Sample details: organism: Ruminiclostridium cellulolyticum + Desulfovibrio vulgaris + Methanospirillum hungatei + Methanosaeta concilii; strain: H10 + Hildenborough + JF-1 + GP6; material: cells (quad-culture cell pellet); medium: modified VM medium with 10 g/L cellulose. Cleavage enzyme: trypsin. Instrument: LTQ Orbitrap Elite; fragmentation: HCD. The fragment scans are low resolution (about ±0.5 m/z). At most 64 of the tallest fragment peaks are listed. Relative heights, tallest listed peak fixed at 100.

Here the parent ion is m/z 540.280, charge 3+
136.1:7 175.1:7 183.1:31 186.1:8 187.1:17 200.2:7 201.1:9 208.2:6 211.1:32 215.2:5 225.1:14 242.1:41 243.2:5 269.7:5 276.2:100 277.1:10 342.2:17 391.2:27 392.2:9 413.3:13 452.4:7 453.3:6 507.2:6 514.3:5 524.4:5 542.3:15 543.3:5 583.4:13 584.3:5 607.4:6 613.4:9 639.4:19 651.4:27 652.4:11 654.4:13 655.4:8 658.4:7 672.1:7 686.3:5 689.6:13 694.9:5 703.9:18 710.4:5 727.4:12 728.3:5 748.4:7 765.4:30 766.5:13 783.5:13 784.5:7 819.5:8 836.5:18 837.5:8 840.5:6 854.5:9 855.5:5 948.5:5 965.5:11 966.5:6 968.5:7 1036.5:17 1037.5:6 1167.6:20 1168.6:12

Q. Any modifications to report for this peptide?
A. No, none.

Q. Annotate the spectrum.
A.
175.1,y1
276.2,y2
391.2,y3
269.7,y4 2+
651.4,y5
765.4,y6
836.5,y7
965.5,y8
1036.5,y9
1167.6,y10
689.6,y12 2+
242.1,b2
452.4,b4
583.4,b5
654.4,b6
783.5,b7
854.5,b8
968.5,b9
748.4,y6-NH3
819.5,y7-NH3
948.5,y8-NH3
225.1,b2-NH3
652.4,y5 isotope
766.5,y6 isotope
784.5,b7 isotope
855.5,b8 isotope
966.5,y8 isotope
1037.5,y9 isotope
1168.6,y10 isotope

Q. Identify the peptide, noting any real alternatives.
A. LQPLMAEANIFDTR
Confidence: firm, 99%
Also possible: nothing close

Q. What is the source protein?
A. Nucleotide sugar dehydrogenase (Ccel_2929, B8I8C3, Ruminiclostridium cellulolyticum), residues 391 to 404.

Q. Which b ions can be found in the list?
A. b2, b4, b5, b6, b7, b8 and b9.